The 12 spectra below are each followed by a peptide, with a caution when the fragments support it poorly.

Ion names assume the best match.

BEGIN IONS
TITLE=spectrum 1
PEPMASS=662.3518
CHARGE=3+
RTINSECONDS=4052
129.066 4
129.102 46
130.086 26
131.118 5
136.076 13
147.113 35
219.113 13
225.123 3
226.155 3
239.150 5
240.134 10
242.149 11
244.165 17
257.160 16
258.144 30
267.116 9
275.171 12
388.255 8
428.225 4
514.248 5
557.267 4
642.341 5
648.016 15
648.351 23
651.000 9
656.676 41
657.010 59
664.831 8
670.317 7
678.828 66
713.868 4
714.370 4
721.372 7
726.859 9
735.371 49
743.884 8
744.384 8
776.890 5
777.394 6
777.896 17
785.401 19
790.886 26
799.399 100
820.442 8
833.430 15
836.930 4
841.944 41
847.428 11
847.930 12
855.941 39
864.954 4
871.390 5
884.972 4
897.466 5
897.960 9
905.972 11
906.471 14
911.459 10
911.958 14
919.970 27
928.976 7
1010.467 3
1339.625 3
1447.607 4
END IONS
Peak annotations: {"147.113": "y1", "275.171": "y2", "388.255": "y3", "836.930": "y14^2+", "428.225": "b3", "557.267": "b4", "871.390": "b7", "514.248": "b8^2+", "678.828": "b11^2+", "735.371": "b12^2+", "799.399": "b13^2+", "855.941": "b14^2+", "919.970": "b15^2+", "130.086": "y1-NH3", "257.160": "y2-H2O", "258.144": "y2-NH3", "905.972": "y15-H2O^2+", "906.471": "y15-NH3^2+", "1010.467": "b8-NH3", "1339.625": "b11-NH3", "670.317": "b11-NH3^2+", "726.859": "b12-NH3^2+", "790.886": "b13-NH3^2+", "847.428": "b14-NH3^2+", "911.459": "b15-NH3^2+", "129.102": "a1", "656.676": "precursor-NH3^3+", "242.149": "internal-IQ", "657.010": "precursor-NH3^3+ M+1", "847.930": "b14-NH3^2+ M+1", "911.958": "b15-NH3^2+ M+1"}
Proposed peptide: (carb)-LRDENAERLSEIQLQK 0.55

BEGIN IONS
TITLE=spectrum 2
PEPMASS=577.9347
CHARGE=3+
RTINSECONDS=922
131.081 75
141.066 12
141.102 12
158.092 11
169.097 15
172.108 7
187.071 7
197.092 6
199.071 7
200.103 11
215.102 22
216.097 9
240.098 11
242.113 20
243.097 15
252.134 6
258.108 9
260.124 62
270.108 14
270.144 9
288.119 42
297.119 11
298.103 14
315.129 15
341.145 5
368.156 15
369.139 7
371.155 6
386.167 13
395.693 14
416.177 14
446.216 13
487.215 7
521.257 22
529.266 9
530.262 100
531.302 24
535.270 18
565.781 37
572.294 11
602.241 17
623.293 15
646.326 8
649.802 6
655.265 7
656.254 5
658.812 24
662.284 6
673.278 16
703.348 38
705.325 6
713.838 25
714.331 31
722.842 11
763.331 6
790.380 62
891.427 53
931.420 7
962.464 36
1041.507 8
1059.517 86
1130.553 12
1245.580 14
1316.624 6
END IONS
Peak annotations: {"531.302": "y4", "646.326": "y5", "703.348": "y6", "790.380": "y7", "395.693": "y7^2+", "891.427": "y8", "446.216": "y8^2+", "962.464": "y9", "1059.517": "y10", "530.262": "y10^2+", "1130.553": "y11", "565.781": "y11^2+", "1245.580": "y12", "623.293": "y12^2+", "1316.624": "y13", "658.812": "y13^2+", "722.842": "y14^2+", "288.119": "b2", "416.177": "b3", "487.215": "b4", "602.241": "b5", "673.278": "b6", "1041.507": "y10-H2O", "521.257": "y10-H2O^2+", "649.802": "y13-H2O^2+", "713.838": "y14-H2O^2+", "714.331": "y14-NH3^2+", "270.108": "b2-H2O", "655.265": "b6-H2O", "656.254": "b6-NH3", "131.081": "a1", "260.124": "a2", "141.102": "internal-AP-CO", "169.097": "internal-AP", "172.108": "internal-QA-CO", "187.071": "internal-AD", "200.103": "internal-QA", "240.098": "internal-EQ-H2O", "252.134": "internal-PAT-H2O", "258.108": "internal-EQ", "270.144": "internal-PAT", "315.129": "internal-QAD", "386.167": "internal-QADA"}
Proposed peptide: (cam)-TEQADAPATSGDNNRK 0.60; alternatively TE(cam)QADAPATSGDNNRK 0.10
Positional isomers that this scan does not fully resolve.

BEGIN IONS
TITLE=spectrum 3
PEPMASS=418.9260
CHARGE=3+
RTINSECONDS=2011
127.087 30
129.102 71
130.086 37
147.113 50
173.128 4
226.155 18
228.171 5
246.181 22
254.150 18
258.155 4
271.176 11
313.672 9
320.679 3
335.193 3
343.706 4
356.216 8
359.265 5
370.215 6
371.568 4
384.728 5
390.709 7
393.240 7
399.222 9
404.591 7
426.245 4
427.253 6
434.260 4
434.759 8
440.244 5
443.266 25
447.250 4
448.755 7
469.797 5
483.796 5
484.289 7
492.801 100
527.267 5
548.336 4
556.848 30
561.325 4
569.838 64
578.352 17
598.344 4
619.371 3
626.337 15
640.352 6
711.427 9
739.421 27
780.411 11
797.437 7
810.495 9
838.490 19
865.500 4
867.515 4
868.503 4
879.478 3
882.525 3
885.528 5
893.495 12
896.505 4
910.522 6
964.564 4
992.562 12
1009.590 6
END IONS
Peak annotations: {"147.113": "y1", "246.181": "y2", "359.265": "y3", "885.528": "y7", "443.266": "y7^2+", "492.801": "y8^2+", "556.848": "y9^2+", "371.568": "y9^3+", "271.176": "b2", "484.289": "b4", "384.728": "b6^2+", "896.505": "b7", "448.755": "b7^2+", "1009.590": "b8", "129.102": "y1-H2O", "130.086": "y1-NH3", "228.171": "y2-H2O", "868.503": "y7-NH3", "548.336": "y9-NH3^2+", "254.150": "b2-NH3", "127.087": "b2-H2O^2+", "879.478": "b7-NH3", "440.244": "b7-NH3^2+", "992.562": "b8-NH3", "527.267": "internal-NRQQ"}
Proposed peptide: (carb)-VKVNRQQLVK 0.85
Molecular formula: C54H99N19O15
Theoretical neutral mass: 1253.7568 Da
Share of listed intensity explained: 57%

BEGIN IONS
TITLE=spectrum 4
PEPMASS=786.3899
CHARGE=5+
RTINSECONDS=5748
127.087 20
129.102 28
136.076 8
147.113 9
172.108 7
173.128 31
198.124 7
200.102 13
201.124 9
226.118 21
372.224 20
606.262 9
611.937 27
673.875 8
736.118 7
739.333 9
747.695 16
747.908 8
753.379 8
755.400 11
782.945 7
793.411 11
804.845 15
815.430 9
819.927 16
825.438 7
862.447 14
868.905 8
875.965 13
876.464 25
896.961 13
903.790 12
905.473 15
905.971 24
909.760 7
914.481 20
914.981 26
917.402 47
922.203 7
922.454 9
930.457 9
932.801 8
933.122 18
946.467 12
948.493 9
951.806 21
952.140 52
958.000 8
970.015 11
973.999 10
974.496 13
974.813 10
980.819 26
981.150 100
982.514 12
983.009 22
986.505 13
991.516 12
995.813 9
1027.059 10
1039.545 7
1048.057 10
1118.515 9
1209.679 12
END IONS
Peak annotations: none made
Proposed peptide: no peptide assigned

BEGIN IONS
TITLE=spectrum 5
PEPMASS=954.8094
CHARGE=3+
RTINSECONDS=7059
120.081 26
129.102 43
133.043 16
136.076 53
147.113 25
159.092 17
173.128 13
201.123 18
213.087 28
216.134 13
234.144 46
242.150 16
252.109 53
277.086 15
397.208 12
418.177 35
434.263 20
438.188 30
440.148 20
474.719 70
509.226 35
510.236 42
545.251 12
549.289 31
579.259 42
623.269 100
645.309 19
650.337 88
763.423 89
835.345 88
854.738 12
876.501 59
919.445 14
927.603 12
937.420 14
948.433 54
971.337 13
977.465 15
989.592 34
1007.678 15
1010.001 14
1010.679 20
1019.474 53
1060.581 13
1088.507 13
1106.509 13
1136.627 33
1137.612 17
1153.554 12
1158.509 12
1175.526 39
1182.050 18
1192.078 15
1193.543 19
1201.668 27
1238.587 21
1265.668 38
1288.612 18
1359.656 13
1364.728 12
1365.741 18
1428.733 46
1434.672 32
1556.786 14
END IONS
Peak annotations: {"147.113": "y1", "234.144": "y2", "434.263": "y4", "549.289": "y5", "650.337": "y6", "763.423": "y7", "876.501": "y8", "989.592": "y9", "1136.627": "y10", "1265.668": "y11", "1428.733": "y12", "1556.786": "y13", "252.109": "b2", "438.188": "b3", "509.226": "b4", "623.269": "b5", "835.345": "b7", "418.177": "b7^2+", "948.433": "b8", "474.719": "b8^2+", "1019.474": "b9", "510.236": "b9^2+", "1106.509": "b10", "1193.543": "b11", "1434.672": "b13", "937.420": "b16^2+", "129.102": "y1-H2O", "216.134": "y2-H2O", "1201.668": "y11-CH4SO", "1364.728": "y12-CH4SO", "1088.507": "b10-H2O", "545.251": "b10-NH3^2+", "1175.526": "b11-H2O", "1288.612": "b12-H2O", "645.309": "b12-NH3^2+", "173.128": "internal-SL-CO", "201.123": "internal-SL", "213.087": "internal-PD", "242.150": "internal-LQ", "277.086": "internal-EM(ox)", "397.208": "internal-PDLA", "440.148": "internal-YEM(ox)", "136.076": "Imm-Y", "159.092": "Imm-W", "1365.741": "y12-CH4SO M+1"}
Proposed peptide: (cam)-GHWANPDLASSLQYEM(ox)LLLTDSISK 0.25; alternatively GH(cam)WANPDLASSLQYEM(ox)LLLTDSISK 0.15
Positional isomers that this scan does not fully resolve.

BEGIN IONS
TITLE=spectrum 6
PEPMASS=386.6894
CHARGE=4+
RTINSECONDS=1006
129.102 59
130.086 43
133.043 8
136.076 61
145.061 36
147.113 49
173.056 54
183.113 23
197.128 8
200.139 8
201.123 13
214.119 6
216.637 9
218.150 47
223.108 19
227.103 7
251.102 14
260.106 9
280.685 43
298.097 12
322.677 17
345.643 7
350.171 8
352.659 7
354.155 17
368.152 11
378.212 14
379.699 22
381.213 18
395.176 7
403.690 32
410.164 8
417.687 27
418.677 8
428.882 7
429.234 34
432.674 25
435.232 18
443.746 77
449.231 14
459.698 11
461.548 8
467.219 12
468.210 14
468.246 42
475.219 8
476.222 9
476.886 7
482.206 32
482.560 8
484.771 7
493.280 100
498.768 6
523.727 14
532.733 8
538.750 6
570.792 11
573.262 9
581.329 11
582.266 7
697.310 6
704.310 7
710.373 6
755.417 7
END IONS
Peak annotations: {"147.113": "y1", "218.150": "y2", "381.213": "y3", "468.246": "y4", "581.329": "y5", "710.373": "y6", "428.882": "y10^3+", "260.106": "b2", "697.310": "b5", "417.687": "b6^2+", "482.206": "b7^2+", "538.750": "b8^2+", "582.266": "b9^2+", "129.102": "y1-H2O", "130.086": "y1-NH3", "200.139": "y2-H2O", "201.123": "y2-NH3", "573.262": "b9-H2O^2+", "133.043": "Imm-C(cam)", "136.076": "Imm-Y"}
Proposed peptide: VC(cam)H(cam)KDHEISYAK 0.25; alternatively (cam)-VC(cam)HKDHEISYAK 0.25; alternatively VC(cam)HKDH(cam)EISYAK 0.10; alternatively VC(cam)HK(cam)DHEISYAK 0.05
Positional isomers that this scan does not fully resolve.

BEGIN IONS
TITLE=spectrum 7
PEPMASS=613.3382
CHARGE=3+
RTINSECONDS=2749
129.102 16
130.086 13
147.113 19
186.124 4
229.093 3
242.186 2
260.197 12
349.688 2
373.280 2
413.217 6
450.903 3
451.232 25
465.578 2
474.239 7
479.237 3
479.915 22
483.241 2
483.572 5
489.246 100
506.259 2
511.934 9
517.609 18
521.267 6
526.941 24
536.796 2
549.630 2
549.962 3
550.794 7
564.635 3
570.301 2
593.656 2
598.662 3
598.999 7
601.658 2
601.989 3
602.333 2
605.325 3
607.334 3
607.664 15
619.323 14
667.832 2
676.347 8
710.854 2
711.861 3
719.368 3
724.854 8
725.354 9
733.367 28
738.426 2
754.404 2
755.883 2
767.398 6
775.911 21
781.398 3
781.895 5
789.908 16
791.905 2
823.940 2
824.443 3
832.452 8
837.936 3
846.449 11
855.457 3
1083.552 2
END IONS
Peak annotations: {"147.113": "y1", "260.197": "y2", "373.280": "y3", "738.426": "y6", "349.688": "b5^2+", "550.794": "b9^2+", "619.323": "b10^2+", "676.347": "b11^2+", "733.367": "b12^2+", "789.908": "b13^2+", "846.449": "b14^2+", "129.102": "y1-H2O", "130.086": "y1-NH3", "242.186": "y2-H2O", "1083.552": "b9-NH3", "667.832": "b11-NH3^2+", "724.854": "b12-NH3^2+", "781.398": "b13-NH3^2+", "837.936": "b14-NH3^2+", "607.334": "precursor-H2O^3+", "607.664": "precursor-NH3^3+", "479.237": "internal-LHNN", "725.354": "b12-NH3^2+ M+1", "781.895": "b13-NH3^2+ M+1"}
Proposed peptide: (carb)-VNRRESTTLHNNLLK 0.75

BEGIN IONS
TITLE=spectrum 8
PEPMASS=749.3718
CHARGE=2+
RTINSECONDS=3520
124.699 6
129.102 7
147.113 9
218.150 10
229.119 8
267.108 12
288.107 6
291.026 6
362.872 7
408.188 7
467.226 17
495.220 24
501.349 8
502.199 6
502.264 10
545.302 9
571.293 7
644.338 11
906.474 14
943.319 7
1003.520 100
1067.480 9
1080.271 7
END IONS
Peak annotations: {"147.113": "y1", "218.150": "y2", "545.302": "y5", "906.474": "y8", "1003.520": "y9", "502.264": "y9^2+", "229.119": "b2", "495.220": "b4", "1067.480": "b9", "129.102": "y1-H2O", "467.226": "a4", "267.108": "internal-EH"}
Proposed peptide: DIEHPPTYNVNAK 0.99
Molecular formula: C66H100N18O22
Theoretical neutral mass: 1496.7260 Da
Share of listed intensity explained: 75%
Termini: one end was not made by the enzyme

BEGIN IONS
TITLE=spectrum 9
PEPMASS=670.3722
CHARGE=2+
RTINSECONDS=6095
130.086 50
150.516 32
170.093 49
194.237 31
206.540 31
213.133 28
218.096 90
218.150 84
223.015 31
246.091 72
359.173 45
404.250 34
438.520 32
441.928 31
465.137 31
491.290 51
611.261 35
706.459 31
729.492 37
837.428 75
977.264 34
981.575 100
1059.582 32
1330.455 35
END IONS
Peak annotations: {"218.150": "y2", "404.250": "y4", "729.492": "y7", "981.575": "y9", "491.290": "y9^2+", "246.091": "b2", "359.173": "b3", "611.261": "b5", "837.428": "b7", "130.086": "y1-NH3", "218.096": "a2"}
Proposed peptide: NMLHDLIVSVAK 0.99
Molecular formula: C59H102N16O17S
Theoretical neutral mass: 1338.7330 Da
Share of listed intensity explained: 61%
Termini: one end was not made by the enzyme

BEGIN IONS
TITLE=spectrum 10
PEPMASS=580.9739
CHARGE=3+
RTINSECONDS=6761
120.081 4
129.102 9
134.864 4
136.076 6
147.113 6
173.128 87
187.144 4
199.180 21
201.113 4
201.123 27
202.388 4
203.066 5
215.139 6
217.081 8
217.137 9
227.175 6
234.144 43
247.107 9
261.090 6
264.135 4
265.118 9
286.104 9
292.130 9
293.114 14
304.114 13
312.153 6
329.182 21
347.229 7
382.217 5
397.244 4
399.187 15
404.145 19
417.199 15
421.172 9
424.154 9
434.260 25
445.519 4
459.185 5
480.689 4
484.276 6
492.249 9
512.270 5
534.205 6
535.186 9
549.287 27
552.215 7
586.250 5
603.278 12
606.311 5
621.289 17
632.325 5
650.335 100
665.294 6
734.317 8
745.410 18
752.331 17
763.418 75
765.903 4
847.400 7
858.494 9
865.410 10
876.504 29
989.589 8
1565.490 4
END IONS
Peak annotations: {"147.113": "y1", "234.144": "y2", "347.229": "y3", "434.260": "y4", "549.287": "y5", "650.335": "y6", "763.418": "y7", "382.217": "y7^2+", "876.504": "y8", "989.589": "y9", "201.123": "b2", "329.182": "b3", "492.249": "b4", "621.289": "b5", "752.331": "b6", "865.410": "b7", "129.102": "y1-H2O", "632.325": "y6-H2O", "745.410": "y7-H2O", "858.494": "y8-H2O", "312.153": "b3-NH3", "603.278": "b5-H2O", "734.317": "b6-H2O", "847.400": "b7-H2O", "173.128": "a2", "187.144": "internal-LT-CO", "199.180": "internal-LL-CO", "203.066": "internal-DS", "215.139": "internal-LT", "217.081": "internal-TD", "227.175": "internal-LL", "261.090": "internal-EM", "264.135": "internal-QY-CO", "265.118": "internal-YE-CO", "286.104": "internal-TDS-H2O", "292.130": "internal-QY", "293.114": "internal-YE", "304.114": "internal-TDS", "417.199": "internal-LTDS", "421.172": "internal-QYE", "424.154": "internal-YEM", "552.215": "internal-QYEM", "136.076": "Imm-Y"}
Proposed peptide: SLQYEMLLLTDSISK 0.99
Molecular formula: C77H129N17O26S
Theoretical neutral mass: 1739.9015 Da
Share of listed intensity explained: 85%
Termini: one end was not made by the enzyme

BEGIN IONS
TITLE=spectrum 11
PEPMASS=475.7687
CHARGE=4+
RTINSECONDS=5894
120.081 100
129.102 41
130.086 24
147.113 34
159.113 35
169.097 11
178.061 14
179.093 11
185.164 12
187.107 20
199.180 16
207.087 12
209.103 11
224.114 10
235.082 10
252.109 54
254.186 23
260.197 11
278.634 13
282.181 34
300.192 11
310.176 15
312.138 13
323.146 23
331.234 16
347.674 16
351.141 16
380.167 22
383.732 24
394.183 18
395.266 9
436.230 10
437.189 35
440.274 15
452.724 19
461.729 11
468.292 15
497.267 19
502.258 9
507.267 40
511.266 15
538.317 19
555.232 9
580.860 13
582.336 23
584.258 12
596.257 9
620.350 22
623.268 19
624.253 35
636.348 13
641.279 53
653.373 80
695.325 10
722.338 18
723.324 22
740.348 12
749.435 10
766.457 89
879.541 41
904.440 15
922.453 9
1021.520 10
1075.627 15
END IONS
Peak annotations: none made
Proposed peptide: no peptide assigned

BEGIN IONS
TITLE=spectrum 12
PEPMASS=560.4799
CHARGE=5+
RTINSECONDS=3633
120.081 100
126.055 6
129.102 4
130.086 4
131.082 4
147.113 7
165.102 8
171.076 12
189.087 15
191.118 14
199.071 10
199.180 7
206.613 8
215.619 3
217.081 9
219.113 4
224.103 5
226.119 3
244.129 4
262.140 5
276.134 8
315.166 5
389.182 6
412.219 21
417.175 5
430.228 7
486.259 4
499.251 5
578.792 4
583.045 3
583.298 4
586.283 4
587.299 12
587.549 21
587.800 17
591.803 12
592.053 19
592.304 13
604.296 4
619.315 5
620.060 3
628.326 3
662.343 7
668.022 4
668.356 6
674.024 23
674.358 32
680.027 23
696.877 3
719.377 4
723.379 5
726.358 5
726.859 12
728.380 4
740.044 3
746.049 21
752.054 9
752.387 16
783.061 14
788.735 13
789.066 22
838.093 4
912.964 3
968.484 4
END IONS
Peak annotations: none made
Proposed peptide: unidentified

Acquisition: Protease used: trypsin. Spectra from Orbitrap Exploris 480, fragmentation method HCD.